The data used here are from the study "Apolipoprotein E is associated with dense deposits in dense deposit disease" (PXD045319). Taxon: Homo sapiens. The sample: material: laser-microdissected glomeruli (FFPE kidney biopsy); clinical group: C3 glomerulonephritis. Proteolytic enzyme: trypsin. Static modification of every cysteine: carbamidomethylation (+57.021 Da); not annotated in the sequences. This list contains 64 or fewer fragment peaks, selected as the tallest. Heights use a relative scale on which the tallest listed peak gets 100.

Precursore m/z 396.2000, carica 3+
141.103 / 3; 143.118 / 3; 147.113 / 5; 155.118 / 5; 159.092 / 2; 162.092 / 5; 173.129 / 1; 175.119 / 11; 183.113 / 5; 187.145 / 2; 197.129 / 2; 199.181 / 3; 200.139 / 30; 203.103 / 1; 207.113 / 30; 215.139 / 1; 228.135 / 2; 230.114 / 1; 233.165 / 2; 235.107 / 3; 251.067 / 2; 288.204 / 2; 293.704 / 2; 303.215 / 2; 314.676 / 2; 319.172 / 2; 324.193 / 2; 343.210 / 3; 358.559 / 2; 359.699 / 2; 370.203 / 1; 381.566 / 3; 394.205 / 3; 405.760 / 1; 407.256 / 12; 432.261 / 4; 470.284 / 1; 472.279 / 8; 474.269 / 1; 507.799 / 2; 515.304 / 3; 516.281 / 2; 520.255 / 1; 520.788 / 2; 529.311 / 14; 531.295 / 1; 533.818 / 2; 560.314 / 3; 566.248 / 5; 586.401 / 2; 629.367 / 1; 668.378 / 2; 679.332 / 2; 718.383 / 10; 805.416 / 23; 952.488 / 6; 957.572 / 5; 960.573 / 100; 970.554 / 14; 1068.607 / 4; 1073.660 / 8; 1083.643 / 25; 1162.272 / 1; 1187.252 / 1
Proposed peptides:
- SFFSGTQERK: very strong
Mods: none
Formula: C52H79N15O17
Calculated monoisotopic mass: 1185.5778 Da
Cleavages seen: 7 of 9
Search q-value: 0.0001
From protein: Integrin alpha-1 (ITGA1, P56199)
Position in protein: 735-744
Organism: Homo sapiens
Stretches of unproven order: S1-F2, G5-T6
Ion assignments: 147.113: y1 +K, 303.215: y2 +R, 432.261: y3 +E, 560.314: y4 +Q, 718.383: y6 +GT, 359.699: y6²⁺, 805.416: y7 +S, 952.488: y8 +F, 235.107: b2 +SF, 394.205: y7-H2O²⁺, 207.113: a2
Probably co-isolated: NIFKRPLGSR/3 at m/z 396.57, with 175.119: y1, 228.135: b2, 319.172: y3, 529.311: y5, 960.573: y8, 1073.660: y9